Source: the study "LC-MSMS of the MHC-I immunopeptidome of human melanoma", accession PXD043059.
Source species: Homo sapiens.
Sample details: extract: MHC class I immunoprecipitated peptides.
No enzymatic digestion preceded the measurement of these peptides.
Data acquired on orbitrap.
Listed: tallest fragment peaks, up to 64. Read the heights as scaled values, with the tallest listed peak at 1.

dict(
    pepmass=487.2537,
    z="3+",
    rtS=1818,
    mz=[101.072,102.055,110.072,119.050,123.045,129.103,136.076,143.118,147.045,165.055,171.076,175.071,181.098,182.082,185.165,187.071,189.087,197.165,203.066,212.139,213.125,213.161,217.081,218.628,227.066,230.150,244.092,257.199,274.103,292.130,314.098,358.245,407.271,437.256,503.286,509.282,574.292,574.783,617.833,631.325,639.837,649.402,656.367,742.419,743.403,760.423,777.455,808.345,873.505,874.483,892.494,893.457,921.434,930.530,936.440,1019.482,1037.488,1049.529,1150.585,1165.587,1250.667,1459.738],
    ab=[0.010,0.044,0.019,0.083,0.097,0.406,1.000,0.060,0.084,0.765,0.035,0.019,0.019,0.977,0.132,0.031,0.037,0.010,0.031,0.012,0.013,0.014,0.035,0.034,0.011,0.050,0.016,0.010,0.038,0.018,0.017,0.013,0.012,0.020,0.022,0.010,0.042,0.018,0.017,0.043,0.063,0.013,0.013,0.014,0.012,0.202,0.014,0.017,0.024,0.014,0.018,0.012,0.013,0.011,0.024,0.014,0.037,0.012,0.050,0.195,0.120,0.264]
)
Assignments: y1 +Y at 182.082; b2 +KT at 230.150; b3 +K at 358.245; b5 +KY at 649.402; b6 +Q at 777.455; b7 +D at 892.494; b10 +SEG at 1165.587; b11^2 +L at 639.837; b2-18 at 212.139; b2-17 at 213.125; b7-18 at 874.483; b10-18^2 at 574.292; b10-17^2 at 574.783; b11-17^2 at 631.325; precursor at 1459.738; int DS-28 at 175.071; int EG at 187.071; int SE-28 at 189.087; int DS at 203.066; int SE at 217.081; int QD at 244.092; int KK at 257.199; int SEG at 274.103; int YQ at 292.130; imm(Q) at 101.072; imm(E) at 102.055; imm(Y) at 136.076
Top hit: KTKKYQDSEGLY 0.99
Modifications: none | Formula: C65H102N16O22 | Calculated mass: 1458.7355 Da | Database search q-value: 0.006 | Protein match: Trinucleotide repeat-containing gene 18 protein (TNRC18, O15417) | Position in protein: 2934-2945 | Measured neutral mass: 1458.739 Da | Stretches of unproven order: K1-T2, K4-Y5, S8-G10